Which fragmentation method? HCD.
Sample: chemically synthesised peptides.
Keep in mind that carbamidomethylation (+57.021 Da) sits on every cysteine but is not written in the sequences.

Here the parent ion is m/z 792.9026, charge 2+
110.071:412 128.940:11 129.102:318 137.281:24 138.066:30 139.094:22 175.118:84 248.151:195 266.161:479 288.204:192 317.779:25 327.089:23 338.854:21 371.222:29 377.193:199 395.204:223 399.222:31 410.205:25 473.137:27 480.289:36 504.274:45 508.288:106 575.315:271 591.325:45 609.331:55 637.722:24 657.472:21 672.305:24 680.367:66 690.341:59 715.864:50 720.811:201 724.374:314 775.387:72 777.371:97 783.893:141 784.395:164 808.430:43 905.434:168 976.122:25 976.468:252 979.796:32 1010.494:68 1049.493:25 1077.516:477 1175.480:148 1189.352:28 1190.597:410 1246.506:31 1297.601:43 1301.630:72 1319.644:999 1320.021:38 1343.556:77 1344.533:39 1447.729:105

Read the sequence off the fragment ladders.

Precursor (2+) at m/z 792.9026: neutral mass 1583.791 Da.

The y series is read from the C-terminus and starts from water plus a proton (19.018):
y1 175.118: +156.100 = R
y2 288.204: +113.086 = L/I
y4 504.274: +216.070 = a gap that may be D + T, or E + S (this step gives no order)
y5 575.315: +71.041 = A
y6 690.341: +115.026 = D
y7 777.371: +87.030 = S
y8 905.434: +128.063 = Q
y9 976.468: +71.034 = A
y10 1077.516: +101.048 = T
y11 1190.597: +113.081 = L/I
y12 1319.644: +129.047 = E
y13 1447.729: +128.085 = K
Delta mass, final y ion to intact peptide (MH+): 137.07 = H

b ladder from the N-terminus, baseline proton = 1.007:
b2 266.161: +265.154 = a gap that may be H + K (this step gives no order)
b3 395.204: +129.043 = E
b4 508.288: +113.084 = L/I
b5 609.331: +101.043 = T
b6 680.367: +71.036 = A
b7 808.430: +128.063 = Q
b9 1010.494: +202.064 = a gap that may be A + M, or D + S (this step gives no order)
b 1297.601: +287.107 = a gap that may be T + W (this step gives no order)
Subtract the last b ion from the whole peptide (MH+, less water): 269.19 = a gap that may be L/I + R (this step gives no order)

Combined: HKELTAQSDA[216.070]LR. These steps give only the mass of each gap. L stands for leucine or isoleucine, which have the same mass.

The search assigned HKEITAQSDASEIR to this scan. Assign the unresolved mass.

216.070 = SE (calculated 216.075)
Its calculated mass is 1583.790 Da, and the precursor gives 1583.791.

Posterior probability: 99%
Fragment ions: 110.071 (imm(H)) | 175.118 (y_1) | 248.151 (b_2-H2O) | 266.161 (b_2) | 288.204 (y_2) | 377.193 (b_3-H2O) | 395.204 (b_3) | 504.274 (y_4) | 508.288 (b_4) | 575.315 (y_5) | 591.325 (b_5-H2O) | 609.331 (b_5) | 680.367 (b_6) | 690.341 (y_6) | 715.864 (y_13-NH3++) | 724.374 (y_13++) | 777.371 (y_7) | 783.893 (precursor-H2O++) | 784.395 (precursor-NH3++) | 808.430 (b_7) | 905.434 (y_8) | 976.468 (y_9) | 1010.494 (b_9) | 1077.516 (y_10) | 1190.597 (y_11) | 1297.601 (b_12) | 1301.630 (y_12-H2O) | 1319.644 (y_12) | 1447.729 (y_13)